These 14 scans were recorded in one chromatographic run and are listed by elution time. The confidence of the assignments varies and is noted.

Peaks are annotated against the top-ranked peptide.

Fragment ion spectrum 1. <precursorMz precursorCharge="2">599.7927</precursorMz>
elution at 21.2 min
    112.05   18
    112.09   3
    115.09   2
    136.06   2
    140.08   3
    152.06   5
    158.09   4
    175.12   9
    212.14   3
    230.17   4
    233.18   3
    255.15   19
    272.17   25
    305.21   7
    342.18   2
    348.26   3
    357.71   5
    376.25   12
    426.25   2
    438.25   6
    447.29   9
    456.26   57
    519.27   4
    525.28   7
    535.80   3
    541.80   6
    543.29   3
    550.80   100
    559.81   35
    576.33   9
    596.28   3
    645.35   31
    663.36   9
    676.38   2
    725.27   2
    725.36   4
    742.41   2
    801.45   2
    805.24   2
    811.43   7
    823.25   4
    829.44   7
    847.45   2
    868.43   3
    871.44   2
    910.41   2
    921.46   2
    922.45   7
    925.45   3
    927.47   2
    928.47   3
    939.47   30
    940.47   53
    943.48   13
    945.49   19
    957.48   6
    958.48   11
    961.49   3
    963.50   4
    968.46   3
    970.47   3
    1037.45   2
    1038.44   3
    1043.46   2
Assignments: 175.12 -> y(1) +R, 272.17 -> y(2) +P, 456.26 -> y(4) +PS, 376.25 -> b(1) +(tmtpro)-A, 447.29 -> b(2) +A, 576.33 -> b(3) +E, 158.09 -> y(1)-NH3, 255.15 -> y(2)-NH3, 342.18 -> y(3)-NH3, 438.25 -> y(4)-H2O, 525.28 -> y(5)-H3PO4, 725.36 -> y(7)-H3PO4, 645.35 -> b(4)-H3PO4, 742.41 -> b(5)-H3PO4, 829.44 -> b(6)-H3PO4, 348.26 -> a(1), 550.80 -> prec-H3PO4++, 112.09 -> imm R-NH3, 305.21 -> cleaved tag
Assignment: (tmtpro)-AAES(ph)PSPR (0.98)

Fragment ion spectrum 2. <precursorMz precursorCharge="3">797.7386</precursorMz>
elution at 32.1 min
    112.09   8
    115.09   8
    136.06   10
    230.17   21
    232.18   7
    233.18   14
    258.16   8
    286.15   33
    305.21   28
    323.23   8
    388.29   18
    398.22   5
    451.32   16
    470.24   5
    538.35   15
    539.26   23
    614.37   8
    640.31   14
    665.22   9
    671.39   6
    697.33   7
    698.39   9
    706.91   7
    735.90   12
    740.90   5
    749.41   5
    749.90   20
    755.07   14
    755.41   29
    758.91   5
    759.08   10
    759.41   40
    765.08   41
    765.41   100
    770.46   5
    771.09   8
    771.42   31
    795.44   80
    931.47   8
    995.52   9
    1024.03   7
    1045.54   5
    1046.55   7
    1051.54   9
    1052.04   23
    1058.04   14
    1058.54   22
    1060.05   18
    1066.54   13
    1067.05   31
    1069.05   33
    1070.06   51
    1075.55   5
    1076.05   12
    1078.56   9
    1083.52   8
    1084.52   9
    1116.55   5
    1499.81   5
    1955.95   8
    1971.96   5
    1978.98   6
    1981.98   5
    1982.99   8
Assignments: 451.32 -> y(1) +K(tmtpro), 538.35 -> y(2) +S, 698.39 -> y(3) +C(cam), 795.44 -> y(4) +P, 398.22 -> y(4)++, 614.37 -> y(5)++ +K(tmtpro), 671.39 -> y(6)++ +N, 706.91 -> y(7)++ +A, 286.15 -> b(2) +(ac)-SR, 470.24 -> b(4) +PS, 539.26 -> b(5)-H3PO4, 640.31 -> b(6)-H3PO4, 697.33 -> b(7)-H3PO4, 749.90 -> b(12)-H3PO4++, 258.16 -> a(2), 765.08 -> prec-H3PO4+++, 112.09 -> imm R-NH3, 305.21 -> cleaved tag, 765.41 -> prec-H3PO4+++ isotope
Assignment: (ac)-SRPSS(ph)TGPSANK(tmtpro)PC(cam)SK(tmtpro) (0.70); alternatively (ac)-SRPSST(ph)GPSANK(tmtpro)PC(cam)SK(tmtpro) (0.20); alternatively (ac)-SRPSSTGPS(ph)ANK(tmtpro)PC(cam)SK(tmtpro) (0.10)

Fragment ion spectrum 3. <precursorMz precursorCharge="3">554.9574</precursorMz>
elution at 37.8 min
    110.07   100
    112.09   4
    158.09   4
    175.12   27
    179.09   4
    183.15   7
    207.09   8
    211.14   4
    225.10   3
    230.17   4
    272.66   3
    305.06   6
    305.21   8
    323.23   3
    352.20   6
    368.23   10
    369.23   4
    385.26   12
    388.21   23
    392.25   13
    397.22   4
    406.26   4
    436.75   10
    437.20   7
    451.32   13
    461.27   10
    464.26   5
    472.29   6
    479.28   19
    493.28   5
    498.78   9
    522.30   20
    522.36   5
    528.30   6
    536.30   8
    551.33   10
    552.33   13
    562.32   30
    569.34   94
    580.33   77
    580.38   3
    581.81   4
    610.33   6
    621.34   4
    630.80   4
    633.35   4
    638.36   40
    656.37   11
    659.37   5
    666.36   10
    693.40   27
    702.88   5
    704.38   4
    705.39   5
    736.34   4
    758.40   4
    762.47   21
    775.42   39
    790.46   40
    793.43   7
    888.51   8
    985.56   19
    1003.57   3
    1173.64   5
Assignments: 175.12 -> y(1) +R, 385.26 -> y(3) +PI, 472.29 -> y(4) +S, 569.34 -> y(5) +P, 736.34 -> y(6) +S(ph), 437.20 -> y(7)++ +H, 392.25 -> b(1) +(tmtpro)-S, 479.28 -> b(2) +S, 580.33 -> b(3) +T, 790.46 -> b(5) +PL, 464.26 -> b(6)++ +H, 158.09 -> y(1)-NH3, 368.23 -> y(3)-NH3, 551.33 -> y(5)-H2O, 638.36 -> y(6)-H3PO4, 775.42 -> y(7)-H3PO4, 388.21 -> y(7)-H3PO4++, 888.51 -> y(8)-H3PO4, 985.56 -> y(9)-H3PO4, 493.28 -> y(9)-H3PO4++, 1173.64 -> y(11)-H3PO4, 461.27 -> b(2)-H2O, 562.32 -> b(3)-H2O, 659.37 -> b(4)-H2O, 498.78 -> b(7)-H3PO4++, 630.80 -> b(9)-H2O++, 552.33 -> a(3), 762.47 -> a(5), 522.30 -> prec-H3PO4+++, 183.15 -> int PL-CO, 211.14 -> int PL, 305.06 -> int HS(ph), 110.07 -> imm H, 112.09 -> imm R-NH3, 305.21 -> cleaved tag
Assignment: (tmtpro)-SSTPLHS(ph)PSPIR (0.99)

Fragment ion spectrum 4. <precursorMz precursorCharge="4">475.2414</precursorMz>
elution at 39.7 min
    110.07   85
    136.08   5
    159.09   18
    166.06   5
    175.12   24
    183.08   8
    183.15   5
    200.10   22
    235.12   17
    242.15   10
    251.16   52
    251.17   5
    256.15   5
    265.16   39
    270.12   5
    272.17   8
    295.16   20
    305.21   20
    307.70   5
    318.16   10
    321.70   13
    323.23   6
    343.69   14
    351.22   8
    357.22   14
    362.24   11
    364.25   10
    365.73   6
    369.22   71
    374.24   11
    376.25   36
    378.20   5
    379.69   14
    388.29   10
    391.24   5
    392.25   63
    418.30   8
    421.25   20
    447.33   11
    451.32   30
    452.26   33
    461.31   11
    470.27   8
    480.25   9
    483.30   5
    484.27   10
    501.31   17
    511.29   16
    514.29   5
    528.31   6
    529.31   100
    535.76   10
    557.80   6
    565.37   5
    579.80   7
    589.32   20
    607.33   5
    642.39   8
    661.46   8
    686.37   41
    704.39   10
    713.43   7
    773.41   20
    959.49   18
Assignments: 175.12 -> y(1) +R, 272.17 -> y(2) +P, 369.22 -> y(3) +P, 392.25 -> b(1) +(tmtpro)-S, 529.31 -> b(2) +H, 265.16 -> b(2)++, 642.39 -> b(3) +I, 321.70 -> b(3)++, 713.43 -> b(4) +A, 357.22 -> b(4)++, 421.25 -> b(5)++ +Q, 514.29 -> b(6)++ +W, 557.80 -> b(7)++ +S, 351.22 -> y(3)-H2O, 452.26 -> y(4)-H3PO4, 589.32 -> y(5)-H3PO4, 295.16 -> y(5)-H3PO4++, 686.37 -> y(6)-H3PO4, 343.69 -> y(6)-H3PO4++, 773.41 -> y(7)-H3PO4, 959.49 -> y(8)-H3PO4, 480.25 -> y(8)-H3PO4++, 579.80 -> y(10)-H3PO4++, 511.29 -> b(2)-H2O, 256.15 -> b(2)-H2O++, 364.25 -> a(1), 501.31 -> a(2), 200.10 -> int AQ, 235.12 -> int PH, 110.07 -> imm H, 159.09 -> imm W, 305.21 -> cleaved tag
Assignment: (tmtpro)-SHIAQWSPHT(ph)PPR (0.99)

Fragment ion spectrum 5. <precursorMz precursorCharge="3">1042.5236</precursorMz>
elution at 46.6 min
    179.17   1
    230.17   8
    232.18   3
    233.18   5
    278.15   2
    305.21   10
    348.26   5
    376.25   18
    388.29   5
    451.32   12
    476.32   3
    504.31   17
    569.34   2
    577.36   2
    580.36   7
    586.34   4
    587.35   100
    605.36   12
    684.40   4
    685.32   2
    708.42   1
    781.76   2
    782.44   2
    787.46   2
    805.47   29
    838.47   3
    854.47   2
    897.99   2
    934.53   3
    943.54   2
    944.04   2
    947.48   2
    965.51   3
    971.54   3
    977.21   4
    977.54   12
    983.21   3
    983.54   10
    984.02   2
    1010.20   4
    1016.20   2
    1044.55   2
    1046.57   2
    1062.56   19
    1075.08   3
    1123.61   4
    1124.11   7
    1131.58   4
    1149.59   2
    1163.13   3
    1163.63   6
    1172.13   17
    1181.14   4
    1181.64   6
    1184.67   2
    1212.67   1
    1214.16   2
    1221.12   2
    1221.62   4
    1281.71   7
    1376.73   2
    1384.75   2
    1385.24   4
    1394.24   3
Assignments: 451.32 -> y(1) +K(tmtpro), 580.36 -> y(2) +E, 708.42 -> y(3) +Q, 805.47 -> y(4) +P, 965.51 -> y(5) +C(cam), 1062.56 -> y(6) +P, 1221.12 -> y(17)++, 376.25 -> b(1) +(tmtpro)-A, 504.31 -> b(2) +Q, 685.32 -> b(3) +T(ph), 787.46 -> y(4)-H2O, 1044.55 -> y(6)-H2O, 1131.58 -> y(7)-H3PO4, 782.44 -> y(8)-H3PO4++, 854.47 -> y(10)-H3PO4++, 897.99 -> y(11)-H3PO4++, 1046.57 -> y(14)-H3PO4++, 1075.08 -> y(15)-H3PO4++, 1123.61 -> y(16)-H3PO4++, 1172.13 -> y(17)-H3PO4++, 587.35 -> b(3)-H3PO4, 684.40 -> b(4)-H3PO4, 838.47 -> b(6)-H3PO4, 348.26 -> a(1), 476.32 -> a(2), 577.36 -> int GSK(tmtpro), 305.21 -> cleaved tag, 1124.11 -> y(16)-H3PO4++ isotope, 1221.62 -> y(17)++ isotope
Assignment: (tmtpro)-AQT(ph)PPGPSLSGSK(tmtpro)S(ph)PC(cam)PQEK(tmtpro) (0.90); alternatively (tmtpro)-AQT(ph)PPGPSLSGS(ph)K(tmtpro)SPC(cam)PQEK(tmtpro) (0.05)

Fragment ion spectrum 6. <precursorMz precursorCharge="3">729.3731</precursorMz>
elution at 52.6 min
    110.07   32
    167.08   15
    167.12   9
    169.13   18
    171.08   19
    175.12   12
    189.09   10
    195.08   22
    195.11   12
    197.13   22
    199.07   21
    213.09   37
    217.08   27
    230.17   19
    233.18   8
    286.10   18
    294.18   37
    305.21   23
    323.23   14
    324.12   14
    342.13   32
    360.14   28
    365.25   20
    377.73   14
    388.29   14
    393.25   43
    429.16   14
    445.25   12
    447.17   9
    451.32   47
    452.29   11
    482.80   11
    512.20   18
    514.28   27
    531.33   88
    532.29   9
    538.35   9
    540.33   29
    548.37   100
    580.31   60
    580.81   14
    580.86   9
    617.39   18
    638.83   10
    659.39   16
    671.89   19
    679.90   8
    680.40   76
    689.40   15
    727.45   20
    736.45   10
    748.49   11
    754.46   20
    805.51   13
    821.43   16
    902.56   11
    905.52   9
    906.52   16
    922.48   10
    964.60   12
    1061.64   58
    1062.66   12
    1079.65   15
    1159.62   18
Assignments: 451.32 -> y(1) +K(tmtpro), 548.37 -> y(2) +P, 1159.62 -> y(7), 580.31 -> y(7)++, 360.14 -> b(3) +(ac)-TSE, 447.17 -> b(4) +S, 617.39 -> y(3)-H3PO4, 754.46 -> y(4)-H3PO4, 377.73 -> y(4)-H3PO4++, 964.60 -> y(6)-H3PO4, 482.80 -> y(6)-H3PO4++, 1061.64 -> y(7)-H3PO4, 531.33 -> y(7)-H3PO4++, 580.86 -> y(8)-H3PO4++, 727.45 -> y(11)-H3PO4++, 213.09 -> b(2)-H2O, 342.13 -> b(3)-H2O, 429.16 -> b(4)-H2O, 167.12 -> int PP-CO, 169.13 -> int PV-CO, 171.08 -> int ST-H2O, 189.09 -> int ST, 195.11 -> int PP, 197.13 -> int PV, 199.07 -> int SE-H2O, 217.08 -> int SE, 294.18 -> int PPV, 393.25 -> int PPVV, 445.25 -> int PPLH, 110.07 -> imm H, 305.21 -> cleaved tag
Assignment: (ac)-TSESTSPPVVPPLHS(ph)PK(tmtpro) (0.99)

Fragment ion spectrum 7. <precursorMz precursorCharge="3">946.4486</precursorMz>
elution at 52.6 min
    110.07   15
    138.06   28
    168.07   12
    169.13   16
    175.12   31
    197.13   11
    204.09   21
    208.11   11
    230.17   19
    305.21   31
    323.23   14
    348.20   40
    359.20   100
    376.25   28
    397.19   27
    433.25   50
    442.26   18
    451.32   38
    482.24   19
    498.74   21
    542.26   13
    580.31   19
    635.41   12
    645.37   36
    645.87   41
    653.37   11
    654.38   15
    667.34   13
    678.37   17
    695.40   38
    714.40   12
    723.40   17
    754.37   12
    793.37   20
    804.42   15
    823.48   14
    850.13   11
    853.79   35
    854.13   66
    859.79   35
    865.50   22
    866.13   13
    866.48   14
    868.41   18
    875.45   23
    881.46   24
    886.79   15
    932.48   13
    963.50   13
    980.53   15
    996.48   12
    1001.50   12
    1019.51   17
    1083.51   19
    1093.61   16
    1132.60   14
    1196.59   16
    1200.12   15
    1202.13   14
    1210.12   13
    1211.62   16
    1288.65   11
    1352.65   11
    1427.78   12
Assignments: 175.12 -> y(1) +R, 359.20 -> y(3) +PS, 793.37 -> y(6) +PRT(ph), 397.19 -> y(6)++, 482.24 -> y(8)++ +AV, 376.25 -> b(1) +(tmtpro)-A, 580.31 -> b(3) +GM(ox), 667.34 -> b(4) +S, 754.37 -> b(5) +S, 868.41 -> b(6) +N, 996.48 -> b(7) +Q, 1083.51 -> b(8) +S, 1196.59 -> b(9) +I, 695.40 -> y(6)-H3PO4, 348.20 -> y(6)-H3PO4++, 865.50 -> y(8)-H3PO4, 433.25 -> y(8)-H3PO4++, 980.53 -> y(9)-H3PO4, 1093.61 -> y(10)-H3PO4, 645.37 -> y(12)-H3PO4++, 804.42 -> b(6)-CH4SO, 1019.51 -> b(8)-CH4SO, 1132.60 -> b(9)-CH4SO, 1352.65 -> b(11)-H3PO4, 169.13 -> int PV-CO, 197.13 -> int PV, 305.21 -> cleaved tag, 645.87 -> y(12)-H3PO4++ isotope
Assignment: (tmtpro)-AGM(ox)SSNQSISS(ph)PVLDAVPRT(ph)PSR (0.85); alternatively (tmtpro)-AGM(ox)SSNQSIS(ph)SPVLDAVPRT(ph)PSR (0.10)

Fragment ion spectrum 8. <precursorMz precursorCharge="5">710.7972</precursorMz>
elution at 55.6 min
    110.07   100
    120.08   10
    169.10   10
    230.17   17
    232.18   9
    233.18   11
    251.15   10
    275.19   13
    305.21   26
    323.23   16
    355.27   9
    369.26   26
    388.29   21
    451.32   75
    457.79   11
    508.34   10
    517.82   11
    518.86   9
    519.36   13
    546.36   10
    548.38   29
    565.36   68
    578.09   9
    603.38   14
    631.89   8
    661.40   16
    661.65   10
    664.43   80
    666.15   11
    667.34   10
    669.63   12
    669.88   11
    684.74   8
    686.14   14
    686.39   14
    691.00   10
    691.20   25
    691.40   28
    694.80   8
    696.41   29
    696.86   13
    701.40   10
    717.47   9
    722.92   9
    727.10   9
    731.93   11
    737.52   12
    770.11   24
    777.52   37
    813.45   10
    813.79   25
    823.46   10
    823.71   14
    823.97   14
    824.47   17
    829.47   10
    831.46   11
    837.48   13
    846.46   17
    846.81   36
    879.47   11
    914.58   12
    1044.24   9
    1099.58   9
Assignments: 451.32 -> y(1) +K(tmtpro), 565.36 -> y(2) +N, 664.43 -> y(3) +V, 777.52 -> y(4) +L, 914.58 -> y(5) +H, 457.79 -> y(5)++, 701.40 -> y(9)++, 737.52 -> b(1) +(tmtpro)-K(tmtpro), 369.26 -> b(1)++, 546.36 -> b(5)++, 603.38 -> b(6)++ +N, 631.89 -> b(7)++ +G, 696.41 -> b(8)++ +E, 731.93 -> b(9)++ +A, 661.40 -> b(11)+++ +SK(tmtpro), 879.47 -> b(16)+++, 691.20 -> prec-H3PO4^5, 251.15 -> int HL, 110.07 -> imm H, 305.21 -> cleaved tag, 691.40 -> prec-H3PO4^5 isotope
Assignment: (tmtpro)-K(tmtpro)PSGLNGEASK(tmtpro)S(ph)QEMVHLVNK(tmtpro) (0.60); alternatively (tmtpro)-K(tmtpro)PSGLNGEAS(ph)K(tmtpro)SQEMVHLVNK(tmtpro) (0.35)

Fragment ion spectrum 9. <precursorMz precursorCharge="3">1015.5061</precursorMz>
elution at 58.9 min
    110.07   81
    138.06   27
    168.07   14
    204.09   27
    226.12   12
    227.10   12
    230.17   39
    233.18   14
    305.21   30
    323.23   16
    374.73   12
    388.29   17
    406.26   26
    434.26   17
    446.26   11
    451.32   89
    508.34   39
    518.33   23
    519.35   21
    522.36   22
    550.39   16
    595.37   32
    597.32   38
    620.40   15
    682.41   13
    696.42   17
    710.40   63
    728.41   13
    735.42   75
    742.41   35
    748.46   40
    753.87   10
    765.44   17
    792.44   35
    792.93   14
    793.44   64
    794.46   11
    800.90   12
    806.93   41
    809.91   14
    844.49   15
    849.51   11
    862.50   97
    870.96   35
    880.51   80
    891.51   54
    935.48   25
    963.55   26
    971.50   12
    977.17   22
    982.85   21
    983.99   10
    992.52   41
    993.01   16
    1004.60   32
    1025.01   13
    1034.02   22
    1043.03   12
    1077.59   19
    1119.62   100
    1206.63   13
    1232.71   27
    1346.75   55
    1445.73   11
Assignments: 451.32 -> y(1) +K(tmtpro), 508.34 -> y(2) +G, 595.37 -> y(3) +S, 696.42 -> y(4) +T, 880.51 -> y(6) +PS, 406.26 -> b(1) +(tmtpro)-T, 519.35 -> b(2) +L, 620.40 -> b(3) +T, 735.42 -> b(4) +D, 792.44 -> b(5) +G, 891.51 -> b(6) +V, 1004.60 -> b(7) +L, 1119.62 -> b(8) +D, 1232.71 -> b(9) +I, 1346.75 -> b(10) +N, 742.41 -> b(11)++ +H, 806.93 -> b(12)++ +E, 870.96 -> b(13)++ +Q, 935.48 -> b(14)++ +E, 765.44 -> y(5)-H2O, 862.50 -> y(6)-H2O, 963.55 -> y(7)-H3PO4, 1077.59 -> y(8)-H3PO4, 1206.63 -> y(9)-H3PO4, 800.90 -> y(12)-H3PO4++, 983.99 -> b(15)-NH3++, 1034.02 -> b(16)-H3PO4++, 982.85 -> prec-H3PO4+++, 110.07 -> imm H, 305.21 -> cleaved tag
Assignment: (tmtpro)-TLTDGVLDINHEQENT(ph)PSTSGK(tmtpro) (0.55); alternatively (tmtpro)-TLTDGVLDINHEQENTPS(ph)TSGK(tmtpro) (0.40)

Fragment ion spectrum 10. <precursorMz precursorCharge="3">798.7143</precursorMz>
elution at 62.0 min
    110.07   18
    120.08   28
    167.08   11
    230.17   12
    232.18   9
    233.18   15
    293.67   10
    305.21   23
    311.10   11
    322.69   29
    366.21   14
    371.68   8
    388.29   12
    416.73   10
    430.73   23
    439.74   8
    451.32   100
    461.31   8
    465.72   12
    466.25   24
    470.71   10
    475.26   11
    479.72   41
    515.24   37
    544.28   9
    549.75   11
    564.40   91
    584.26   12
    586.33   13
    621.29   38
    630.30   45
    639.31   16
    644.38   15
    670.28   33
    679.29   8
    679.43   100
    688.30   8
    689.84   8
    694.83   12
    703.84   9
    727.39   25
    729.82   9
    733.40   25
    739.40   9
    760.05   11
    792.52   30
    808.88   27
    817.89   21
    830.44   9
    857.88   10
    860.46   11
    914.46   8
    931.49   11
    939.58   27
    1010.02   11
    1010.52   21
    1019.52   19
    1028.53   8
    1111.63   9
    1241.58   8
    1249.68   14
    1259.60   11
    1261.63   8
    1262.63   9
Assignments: 451.32 -> y(1) +K(tmtpro), 564.40 -> y(2) +L, 679.43 -> y(3) +D, 792.52 -> y(4) +L, 939.58 -> y(5) +F, 1111.63 -> y(7) +GD, 461.31 -> b(1) +(tmtpro)-R, 371.68 -> b(3)++ +NS(ph), 479.72 -> b(5)++ +SE, 515.24 -> b(6)++ +A, 817.89 -> y(12)-H2O++, 644.38 -> b(3)-H3PO4, 322.69 -> b(3)-H3PO4++, 366.21 -> b(4)-H3PO4++, 860.46 -> b(5)-H3PO4, 430.73 -> b(5)-H3PO4++, 470.71 -> b(5)-H2O++, 931.49 -> b(6)-H3PO4, 466.25 -> b(6)-H3PO4++, 549.75 -> b(7)-H3PO4++, 679.29 -> b(10)-H3PO4++, 120.08 -> imm F, 305.21 -> cleaved tag
Assignment: (tmtpro)-RNS(ph)SEAS(ph)SGDFLDLK(tmtpro) (0.85); alternatively (tmtpro)-RNS(ph)SEASS(ph)GDFLDLK(tmtpro) (0.10)

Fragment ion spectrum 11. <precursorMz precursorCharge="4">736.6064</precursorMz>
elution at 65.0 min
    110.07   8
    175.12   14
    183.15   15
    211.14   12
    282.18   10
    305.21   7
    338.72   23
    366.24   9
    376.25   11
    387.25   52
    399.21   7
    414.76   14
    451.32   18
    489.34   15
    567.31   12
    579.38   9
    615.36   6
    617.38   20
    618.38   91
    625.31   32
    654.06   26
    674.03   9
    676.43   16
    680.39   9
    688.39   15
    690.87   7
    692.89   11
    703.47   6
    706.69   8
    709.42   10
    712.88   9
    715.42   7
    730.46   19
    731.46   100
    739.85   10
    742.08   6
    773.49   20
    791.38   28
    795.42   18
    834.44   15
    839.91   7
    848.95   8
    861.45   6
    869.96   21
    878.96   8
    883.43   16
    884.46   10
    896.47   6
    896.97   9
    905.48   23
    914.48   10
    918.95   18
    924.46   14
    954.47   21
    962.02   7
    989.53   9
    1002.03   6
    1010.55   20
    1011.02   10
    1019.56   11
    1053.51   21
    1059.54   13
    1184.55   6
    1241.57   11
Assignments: 451.32 -> y(1) +K(tmtpro), 579.38 -> y(2) +Q, 676.43 -> y(3) +P, 338.72 -> y(3)++, 773.49 -> y(4) +P, 387.25 -> y(4)++, 567.31 -> b(2) +(tmtpro)-FD, 680.39 -> b(3) +L, 795.42 -> b(4) +D, 924.46 -> b(5) +E, 1053.51 -> b(6) +E, 1184.55 -> b(7) +M, 1241.57 -> b(8) +G, 896.97 -> y(15)-H3PO4++, 896.47 -> a(5), 305.21 -> cleaved tag
Assignment: (tmtpro)-FDLDEEMGPPGSS(ph)PTPEPPQK(tmtpro) (0.55); alternatively (tmtpro)-FDLDEEMGPPGSSPT(ph)PEPPQK(tmtpro) (0.30); alternatively (tmtpro)-FDLDEEMGPPGS(ph)SPTPEPPQK(tmtpro) (0.10)

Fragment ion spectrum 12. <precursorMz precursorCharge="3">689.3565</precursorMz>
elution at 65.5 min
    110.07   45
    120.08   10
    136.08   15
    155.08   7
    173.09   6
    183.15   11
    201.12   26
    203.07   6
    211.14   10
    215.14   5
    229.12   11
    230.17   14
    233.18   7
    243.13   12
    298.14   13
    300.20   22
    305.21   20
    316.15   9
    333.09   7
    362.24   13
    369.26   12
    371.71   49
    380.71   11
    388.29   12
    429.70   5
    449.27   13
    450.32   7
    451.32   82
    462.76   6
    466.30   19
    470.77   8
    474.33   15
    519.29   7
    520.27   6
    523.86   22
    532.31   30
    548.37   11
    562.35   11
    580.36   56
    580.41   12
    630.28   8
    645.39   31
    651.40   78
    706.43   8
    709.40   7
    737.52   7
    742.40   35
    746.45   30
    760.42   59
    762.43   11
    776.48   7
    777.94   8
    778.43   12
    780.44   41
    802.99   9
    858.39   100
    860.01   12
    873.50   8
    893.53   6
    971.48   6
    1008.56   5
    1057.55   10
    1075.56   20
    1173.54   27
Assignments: 451.32 -> y(1) +K(tmtpro), 580.36 -> y(2) +E, 651.40 -> y(3) +A, 780.44 -> y(4) +E, 893.53 -> y(5) +L, 1008.56 -> y(6) +D, 362.24 -> b(1) +(tmtpro)-G, 449.27 -> b(2) +S, 630.28 -> b(3) +T(ph), 858.39 -> b(5) +LD, 971.48 -> b(6) +L, 1173.54 -> b(8) +SD, 562.35 -> y(2)-H2O, 762.43 -> y(4)-H2O, 532.31 -> b(3)-H3PO4, 645.39 -> b(4)-H3PO4, 760.42 -> b(5)-H3PO4, 873.50 -> b(6)-H3PO4, 1075.56 -> b(8)-H3PO4, 201.12 -> int LS, 203.07 -> int SD, 215.14 -> int LE-CO, 229.12 -> int LD, 243.13 -> int LE, 298.14 -> int DLS-H2O, 316.15 -> int DLS, 305.21 -> cleaved tag
Assignment: (tmtpro)-GST(ph)LDLSDLEAEK(tmtpro) (0.95)

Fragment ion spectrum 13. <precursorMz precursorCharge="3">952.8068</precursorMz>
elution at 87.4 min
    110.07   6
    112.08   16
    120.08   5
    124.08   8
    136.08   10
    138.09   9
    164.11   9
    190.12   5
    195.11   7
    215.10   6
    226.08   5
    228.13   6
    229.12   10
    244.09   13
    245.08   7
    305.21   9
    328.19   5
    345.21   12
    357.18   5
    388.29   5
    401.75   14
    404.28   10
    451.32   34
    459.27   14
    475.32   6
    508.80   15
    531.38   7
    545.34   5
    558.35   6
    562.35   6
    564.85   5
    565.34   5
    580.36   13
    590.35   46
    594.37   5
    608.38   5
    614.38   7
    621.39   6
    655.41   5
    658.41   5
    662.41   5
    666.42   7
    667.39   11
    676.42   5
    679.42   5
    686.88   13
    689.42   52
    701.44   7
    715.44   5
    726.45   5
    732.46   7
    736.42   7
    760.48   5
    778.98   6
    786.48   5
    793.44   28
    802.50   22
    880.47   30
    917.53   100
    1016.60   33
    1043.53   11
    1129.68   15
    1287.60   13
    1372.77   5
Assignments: 451.32 -> y(1) +K(tmtpro), 580.36 -> y(2) +E, 667.39 -> y(3) +S, 404.28 -> b(1) +(tmtpro)-V, 475.32 -> b(2) +A, 590.35 -> b(3) +D, 689.42 -> b(4) +V, 802.50 -> b(5) +L, 917.53 -> b(6) +D, 1016.60 -> b(7) +V, 1129.68 -> b(8) +L, 1372.77 -> b(10) +NE, 736.42 -> y(4)-H3PO4, 793.44 -> y(5)-H3PO4, 880.47 -> y(6)-H3PO4, 1043.53 -> y(7)-H3PO4, 1287.60 -> y(9)-H3PO4, 562.35 -> a(3), 215.10 -> int DV, 226.08 -> int NE-H2O, 228.13 -> int LN, 229.12 -> int LD, 244.09 -> int NE, 245.08 -> int DE, 328.19 -> int DVL, 357.18 -> int LNE, 136.08 -> imm Y, 305.21 -> cleaved tag
Assignment: (tmtpro)-VADVLDVLNEVDEYSGS(ph)SEK(tmtpro) (0.85); alternatively (tmtpro)-VADVLDVLNEVDEYS(ph)GSSEK(tmtpro) (0.05); alternatively (tmtpro)-VADVLDVLNEVDEYSGSS(ph)EK(tmtpro) (0.05)

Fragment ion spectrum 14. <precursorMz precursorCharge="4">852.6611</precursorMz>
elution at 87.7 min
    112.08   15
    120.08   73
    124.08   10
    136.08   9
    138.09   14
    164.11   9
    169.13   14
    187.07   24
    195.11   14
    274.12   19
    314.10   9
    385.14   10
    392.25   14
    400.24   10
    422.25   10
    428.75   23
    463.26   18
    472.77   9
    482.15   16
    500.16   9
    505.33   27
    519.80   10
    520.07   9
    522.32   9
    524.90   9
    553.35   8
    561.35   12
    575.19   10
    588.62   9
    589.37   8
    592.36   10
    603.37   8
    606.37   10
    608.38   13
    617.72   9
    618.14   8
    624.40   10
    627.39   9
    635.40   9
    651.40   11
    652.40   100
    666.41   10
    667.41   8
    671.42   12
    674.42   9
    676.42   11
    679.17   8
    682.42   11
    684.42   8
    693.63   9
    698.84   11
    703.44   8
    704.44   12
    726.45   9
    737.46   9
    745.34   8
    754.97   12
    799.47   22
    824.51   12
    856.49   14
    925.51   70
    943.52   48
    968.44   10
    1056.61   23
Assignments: 392.25 -> b(1) +(tmtpro)-S, 505.33 -> b(2) +L, 652.40 -> b(3) +F, 799.47 -> b(4) +F, 856.49 -> b(5) +G, 943.52 -> b(6) +S, 1056.61 -> b(7) +I, 187.07 -> y(2)-H2O, 575.19 -> y(6)-H2O, 925.51 -> b(6)-H2O, 624.40 -> a(3), 745.34 -> int PVRS(ph)PQ, 120.08 -> imm F
Assignment: (tmtpro)-SLFFGSILAPVRS(ph)PQGPS(ph)PVLAEDSEGEG (0.50); alternatively (tmtpro)-SLFFGSILAPVRSPQGPS(ph)PVLAEDS(ph)EGEG (0.20); alternatively (tmtpro)-SLFFGSILAPVRS(ph)PQGPSPVLAEDS(ph)EGEG (0.20)

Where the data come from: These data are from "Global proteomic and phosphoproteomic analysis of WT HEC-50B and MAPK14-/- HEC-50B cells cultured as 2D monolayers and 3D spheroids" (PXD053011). The sample was taken from Homo sapiens. Conditions of this sample: strain: HEC-50B; material: cells; time: 12 days culture; extract: phosphopeptides (Fe-NTA enrichment); mixed conditions: wild type and MAPK14 knockout, 2D monolayer and 3D spheroid; fraction: 3. The protein sample was treated with trypsin for digestion. For these measurements the instrument was Orbitrap Exploris 480 and fragmentation was done by HCD.